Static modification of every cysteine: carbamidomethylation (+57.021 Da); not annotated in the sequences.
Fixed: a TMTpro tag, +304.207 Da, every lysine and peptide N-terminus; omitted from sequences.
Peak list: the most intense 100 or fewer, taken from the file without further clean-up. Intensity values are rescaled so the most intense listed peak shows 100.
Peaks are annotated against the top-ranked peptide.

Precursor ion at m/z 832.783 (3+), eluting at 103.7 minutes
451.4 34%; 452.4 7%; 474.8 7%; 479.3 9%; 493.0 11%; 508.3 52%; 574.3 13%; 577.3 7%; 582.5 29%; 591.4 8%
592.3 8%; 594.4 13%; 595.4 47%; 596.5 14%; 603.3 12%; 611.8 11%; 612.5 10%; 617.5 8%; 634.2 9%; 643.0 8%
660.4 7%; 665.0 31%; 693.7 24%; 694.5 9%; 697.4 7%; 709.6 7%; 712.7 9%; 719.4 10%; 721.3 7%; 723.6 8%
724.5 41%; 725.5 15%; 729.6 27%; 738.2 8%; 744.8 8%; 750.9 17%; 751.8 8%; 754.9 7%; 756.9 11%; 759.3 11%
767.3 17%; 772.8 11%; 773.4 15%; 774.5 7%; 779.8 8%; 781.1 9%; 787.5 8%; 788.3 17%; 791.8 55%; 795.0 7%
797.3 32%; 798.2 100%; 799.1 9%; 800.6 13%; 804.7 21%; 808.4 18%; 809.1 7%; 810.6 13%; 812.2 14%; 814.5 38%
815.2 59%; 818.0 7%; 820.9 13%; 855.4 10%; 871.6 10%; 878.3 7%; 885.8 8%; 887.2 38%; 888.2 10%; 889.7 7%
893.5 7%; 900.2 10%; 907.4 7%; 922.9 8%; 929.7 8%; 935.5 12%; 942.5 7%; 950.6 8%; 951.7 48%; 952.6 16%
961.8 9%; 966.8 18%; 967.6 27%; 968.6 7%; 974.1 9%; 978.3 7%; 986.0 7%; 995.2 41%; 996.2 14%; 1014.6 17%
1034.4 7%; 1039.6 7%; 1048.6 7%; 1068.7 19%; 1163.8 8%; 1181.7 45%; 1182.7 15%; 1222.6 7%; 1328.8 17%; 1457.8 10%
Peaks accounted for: y1 = 451.4, y2 = 508.3, y3 = 595.4, y4 = 724.5, y7 = 1039.6, y12²⁺ = 815.2, y15²⁺ = 966.8, b1 = 452.4, b6 = 967.6, b7 = 1068.7, b8 = 1181.7, b8²⁺ = 591.4, b9 = 1328.8, b9²⁺ = 665.0, b10 = 1457.8, b10²⁺ = 729.6, b13²⁺ = 887.2, b14²⁺ = 951.7, b15²⁺ = 995.2, y6-NH3 = 935.5, b8-H2O²⁺ = 582.5, b14-H2O²⁺ = 942.5, b15-H2O²⁺ = 986.0, y3+i = 596.5, y4+i = 725.5, b6+i = 968.6, b8+i = 1182.7
ID: FIESSVTLFESDLESGK (high)
Elemental formula: C100[13C]14H180N20[15N]4O37
Theoretical neutral mass: 2495.3292 Da
Share of listed intensity explained: 42%
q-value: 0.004
Protein match: Very large A-kinase anchor protein (CRYBG3, Q68DQ2)
Location: 2569-2585
Taxon: Homo sapiens
Measured neutral mass: 2495.327 Da

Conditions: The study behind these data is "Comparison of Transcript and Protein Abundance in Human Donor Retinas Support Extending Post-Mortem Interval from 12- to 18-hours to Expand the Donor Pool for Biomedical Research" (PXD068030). The material is from Homo sapiens. Sample details: material: retina (macular punch inferior to fovea); mixed in multiplex: post-mortem interval 12 h and 18 h, 7 donors; fraction: high pH fraction 28% acetonitrile. The digest was prepared with trypsin. The peptide ions were fragmented by CID; the mass spectrometer was Orbitrap Eclipse. Fragment tolerance: 0.5 m/z.